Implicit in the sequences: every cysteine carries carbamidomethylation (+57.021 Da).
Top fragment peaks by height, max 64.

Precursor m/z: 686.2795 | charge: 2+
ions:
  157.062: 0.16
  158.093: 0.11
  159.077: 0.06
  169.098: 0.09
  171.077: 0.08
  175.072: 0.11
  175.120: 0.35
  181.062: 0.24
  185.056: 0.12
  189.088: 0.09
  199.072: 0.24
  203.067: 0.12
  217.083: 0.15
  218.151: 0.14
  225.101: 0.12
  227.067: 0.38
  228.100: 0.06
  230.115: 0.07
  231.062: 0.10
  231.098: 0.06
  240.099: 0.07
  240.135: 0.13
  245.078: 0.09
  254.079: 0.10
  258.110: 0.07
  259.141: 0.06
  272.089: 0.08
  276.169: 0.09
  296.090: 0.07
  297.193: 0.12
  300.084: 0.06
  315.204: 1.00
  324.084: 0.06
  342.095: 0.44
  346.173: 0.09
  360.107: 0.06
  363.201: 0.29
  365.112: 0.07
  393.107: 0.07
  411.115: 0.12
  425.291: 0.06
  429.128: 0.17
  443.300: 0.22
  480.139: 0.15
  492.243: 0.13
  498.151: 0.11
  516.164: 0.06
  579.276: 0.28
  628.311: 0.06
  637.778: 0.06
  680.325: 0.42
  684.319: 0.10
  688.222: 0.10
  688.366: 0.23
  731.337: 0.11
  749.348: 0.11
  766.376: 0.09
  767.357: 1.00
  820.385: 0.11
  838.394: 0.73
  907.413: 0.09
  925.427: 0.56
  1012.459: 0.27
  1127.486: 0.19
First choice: EDDSSASTSQ[Deamidated]STR, 99%
PTMs: deamidation on Q10 | Formula: C50H82N16O29 | Calculated mass: 1370.5434 Da | Intensity explained: 62% | From protein: Eukaryotic translation initiation factor 4B (EIF4B, P23588) | Position in protein: 344-356 | Species: Homo sapiens | Observed mass: 1370.544 Da
Peak annotations:
- y1, 175.120
- y2, 276.169
- y3, 363.201
- y4, 492.243
- y5, 579.276
- y6, 680.325
- y7, 767.357
- y8, 838.394
- y9, 925.427
- y10, 1012.459
- y11, 1127.486
- b2, 245.078
- b3, 360.107
- y1-NH3, 158.093
- y2-NH3, 259.141
- y3-NH3, 346.173
- y7-H2O, 749.348
- y8-H2O, 820.385
- y9-H2O, 907.413
- b2-H2O, 227.067
- b3-H2O, 342.095
- b4-H2O, 429.128
- b5-H2O, 516.164
- a2, 217.083
- int SS-H2O, 157.062
- int SA, 159.077
- int ST-H2O, 171.077
- int SS, 175.072
- int DS-H2O, 185.056
- int ST, 189.088
- int DS, 203.067
- int DD, 231.062

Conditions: Sample source (organism): Homo sapiens. Sample conditions: strain: HEK-293; material: cells; method: Q Exactive shotgun LC-MS/MS. For digestion, trypsin was used. Ions fragmented via HCD.